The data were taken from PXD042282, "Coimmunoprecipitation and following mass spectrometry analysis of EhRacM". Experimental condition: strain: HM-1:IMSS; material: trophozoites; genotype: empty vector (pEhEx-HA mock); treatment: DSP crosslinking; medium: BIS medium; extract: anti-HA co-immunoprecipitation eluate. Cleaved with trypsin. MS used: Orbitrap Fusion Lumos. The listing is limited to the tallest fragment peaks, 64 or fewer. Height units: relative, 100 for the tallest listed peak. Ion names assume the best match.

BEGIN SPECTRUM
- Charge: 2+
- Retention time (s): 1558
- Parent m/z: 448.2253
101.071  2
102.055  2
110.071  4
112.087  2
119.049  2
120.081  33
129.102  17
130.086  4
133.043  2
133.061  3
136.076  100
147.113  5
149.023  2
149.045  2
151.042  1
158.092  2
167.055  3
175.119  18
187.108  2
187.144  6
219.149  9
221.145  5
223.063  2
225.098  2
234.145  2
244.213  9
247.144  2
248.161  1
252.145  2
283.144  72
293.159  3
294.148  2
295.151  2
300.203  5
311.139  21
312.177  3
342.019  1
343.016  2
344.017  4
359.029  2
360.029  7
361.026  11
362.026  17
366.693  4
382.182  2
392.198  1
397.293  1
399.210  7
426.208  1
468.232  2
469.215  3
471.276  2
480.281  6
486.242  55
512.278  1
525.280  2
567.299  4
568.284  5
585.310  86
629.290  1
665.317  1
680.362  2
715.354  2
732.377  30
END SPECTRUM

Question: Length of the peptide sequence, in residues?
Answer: 7 amino acid residues.

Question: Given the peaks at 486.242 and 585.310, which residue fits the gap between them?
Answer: Gap 99.068: valine (V), residue mass 99.068.

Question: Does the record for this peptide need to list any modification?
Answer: Modifications to report: none.

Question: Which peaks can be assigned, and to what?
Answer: 110.071 Imm-H, 112.087 Imm-R-17, 120.081 Imm-F, 136.076 Imm-Y, 158.092 y(1)-17, 175.119 y(1), 187.108 internal VS, 219.149 internal FV-28, 225.098 internal SH, 247.144 internal FV, 283.144 a(2), 293.159 y(5)^2, 295.151 y(2)-17, 311.139 b(2), 312.177 y(2), 366.693 y(6)^2, 382.182 y(3)-17, 392.198 b(3)-18, 399.210 y(3), 468.232 y(4)-18, 469.215 y(4)-17, 486.242 y(4), 567.299 y(5)-18, 568.284 y(5)-17, 585.310 y(5), 715.354 y(6)-17, 732.377 y(6)

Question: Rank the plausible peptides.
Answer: YFVSSHR, probability 99%

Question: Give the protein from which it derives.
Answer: Adaptor protein (AP) family protein (EHI_013040, B1N2V8), residues 4 to 10.

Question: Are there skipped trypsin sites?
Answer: No missed cleavages.

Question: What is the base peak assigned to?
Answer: m/z 136.076 is identified as Imm-Y, representing the immonium ion of tyrosine.

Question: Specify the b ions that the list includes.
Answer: b2.